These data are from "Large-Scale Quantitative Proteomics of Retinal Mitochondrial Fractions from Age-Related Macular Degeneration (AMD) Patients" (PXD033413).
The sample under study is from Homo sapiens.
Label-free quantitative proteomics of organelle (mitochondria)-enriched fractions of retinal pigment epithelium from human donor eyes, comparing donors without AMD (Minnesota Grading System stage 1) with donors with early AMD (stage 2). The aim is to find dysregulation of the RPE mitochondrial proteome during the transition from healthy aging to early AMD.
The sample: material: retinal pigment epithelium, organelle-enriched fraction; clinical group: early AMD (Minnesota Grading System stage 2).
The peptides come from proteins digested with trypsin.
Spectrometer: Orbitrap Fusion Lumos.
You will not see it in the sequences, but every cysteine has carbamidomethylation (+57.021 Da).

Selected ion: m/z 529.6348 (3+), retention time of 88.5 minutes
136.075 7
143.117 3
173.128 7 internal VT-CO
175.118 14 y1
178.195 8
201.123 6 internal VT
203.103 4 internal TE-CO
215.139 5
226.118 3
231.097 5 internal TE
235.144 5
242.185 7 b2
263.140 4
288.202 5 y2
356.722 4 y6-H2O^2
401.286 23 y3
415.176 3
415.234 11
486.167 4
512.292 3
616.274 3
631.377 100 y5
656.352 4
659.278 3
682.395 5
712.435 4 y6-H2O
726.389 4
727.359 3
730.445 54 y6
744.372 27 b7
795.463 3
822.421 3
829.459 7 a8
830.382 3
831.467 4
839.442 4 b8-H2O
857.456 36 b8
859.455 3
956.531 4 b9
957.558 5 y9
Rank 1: LKQEMGGIVTELIR
Match probability: 0.99
Other possibilities: none found
Modified residues: none; Theoretical neutral mass: 1585.8862 Da; Precursor error: -2.3 ppm; Share of listed intensity explained: 77%; Neutral mass: 1585.883 Da; Order not shown by the fragments: L1-K2, Q3-M5, T10-E11